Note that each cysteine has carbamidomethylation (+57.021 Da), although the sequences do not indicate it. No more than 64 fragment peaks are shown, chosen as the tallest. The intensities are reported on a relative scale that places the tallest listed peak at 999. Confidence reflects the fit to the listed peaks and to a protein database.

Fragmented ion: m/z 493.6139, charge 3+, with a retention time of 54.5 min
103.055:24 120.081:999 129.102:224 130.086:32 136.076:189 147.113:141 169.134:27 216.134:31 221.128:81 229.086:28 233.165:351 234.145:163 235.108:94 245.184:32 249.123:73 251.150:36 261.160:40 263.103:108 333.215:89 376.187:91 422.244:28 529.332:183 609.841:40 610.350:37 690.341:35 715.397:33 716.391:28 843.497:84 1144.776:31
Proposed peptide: FLDFLKADPVVSK, near certain
Mods: none
Molecular formula: C71H111N15O19
Bonds covered: 8 of 12
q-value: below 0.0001
Source protein: Adenylosuccinate lyase (CCNA_02572, A0A0H3CCG5)
Neutral mass: 1477.820 Da
Order not shown by the fragments: F1-L2, F4-L5, A7-D8, P9-V10
Ions assigned: 147.11: y1; 234.15: y2; 333.22: y3; 529.33: y5; 715.40: y7; 843.50: y8; 609.84: y11^2; 261.16: b2; 376.19: b3; 129.10: y1-H2O; 130.09: y1-NH3; 216.13: y2-H2O; 233.17: a2; 235.11: int DF-CO; 263.10: int DF; 120.08: imm. F

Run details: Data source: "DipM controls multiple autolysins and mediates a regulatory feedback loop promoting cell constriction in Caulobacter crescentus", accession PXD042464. Organism of origin: Caulobacter vibrioides. Conditions of this sample: strain: NA1000 derivative; material: cells; extract: anti-FLAG co-immunoprecipitation after formaldehyde crosslinking. Proteolytic enzyme: trypsin. Fragmentation by HCD; spectra measured on Q Exactive Plus.